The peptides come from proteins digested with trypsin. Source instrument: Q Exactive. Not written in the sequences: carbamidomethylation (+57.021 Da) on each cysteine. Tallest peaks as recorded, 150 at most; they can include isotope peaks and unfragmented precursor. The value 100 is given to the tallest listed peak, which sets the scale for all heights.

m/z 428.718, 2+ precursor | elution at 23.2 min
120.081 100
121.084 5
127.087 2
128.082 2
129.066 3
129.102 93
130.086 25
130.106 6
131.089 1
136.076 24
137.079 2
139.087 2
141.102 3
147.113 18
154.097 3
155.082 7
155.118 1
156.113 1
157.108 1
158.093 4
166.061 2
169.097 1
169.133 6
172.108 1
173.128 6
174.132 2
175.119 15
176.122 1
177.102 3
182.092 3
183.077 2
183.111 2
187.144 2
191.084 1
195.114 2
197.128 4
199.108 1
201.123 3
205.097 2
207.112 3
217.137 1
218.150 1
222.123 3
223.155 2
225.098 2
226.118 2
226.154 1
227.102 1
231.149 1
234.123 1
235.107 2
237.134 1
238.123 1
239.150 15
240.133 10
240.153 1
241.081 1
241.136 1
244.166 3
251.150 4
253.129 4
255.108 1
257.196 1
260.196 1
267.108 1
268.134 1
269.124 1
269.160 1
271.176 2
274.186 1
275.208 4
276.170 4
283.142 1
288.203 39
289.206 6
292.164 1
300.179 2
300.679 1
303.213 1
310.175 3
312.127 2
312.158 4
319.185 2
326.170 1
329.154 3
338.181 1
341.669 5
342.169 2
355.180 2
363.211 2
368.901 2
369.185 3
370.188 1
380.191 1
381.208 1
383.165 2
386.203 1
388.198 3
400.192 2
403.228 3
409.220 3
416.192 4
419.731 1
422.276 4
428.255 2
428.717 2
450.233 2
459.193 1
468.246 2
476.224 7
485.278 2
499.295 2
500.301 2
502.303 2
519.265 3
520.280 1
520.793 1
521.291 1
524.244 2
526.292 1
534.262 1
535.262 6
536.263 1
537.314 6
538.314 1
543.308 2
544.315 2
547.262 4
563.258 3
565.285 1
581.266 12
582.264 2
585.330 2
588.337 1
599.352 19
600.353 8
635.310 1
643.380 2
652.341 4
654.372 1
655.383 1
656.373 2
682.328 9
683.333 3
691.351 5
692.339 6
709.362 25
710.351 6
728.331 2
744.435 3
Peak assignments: 147.113 is y1 +K, 310.175 is y2 +Y, 537.314 is y4 +RA, 269.160 is y4^2+, 652.341 is y5 +D, 709.362 is y6 +G, 205.097 is b2 +FG, 476.224 is b4 +DR, 547.262 is b5 +A, 129.102 is y1-H2O, 130.086 is y1-NH3, 292.164 is y2-H2O, 635.310 is y5-NH3, 691.351 is y6-H2O, 692.339 is y6-NH3, 459.193 is b4-NH3, 177.102 is a2, 519.265 is a5, 428.717 is parent^2+, 329.154 is internal-GDR, 400.192 is internal-GDRA, 120.081 is imm(F), 136.076 is imm(Y), 121.084 is imm(F) iso1, 130.106 is y1-H2O iso1, 131.089 is y1-NH3 iso1, 137.079 is imm(Y) iso1, 538.314 is y4 iso1
Potential peptides:
1. FGDRAYK | 99%
Elemental formula: C39H57N11O11; Calculated monoisotopic mass: 855.4239 Da; Explained intensity: 49%; Bonds covered: 6 of 6; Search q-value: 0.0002; Measured neutral mass: 855.421 Da; Stretches of unproven order: none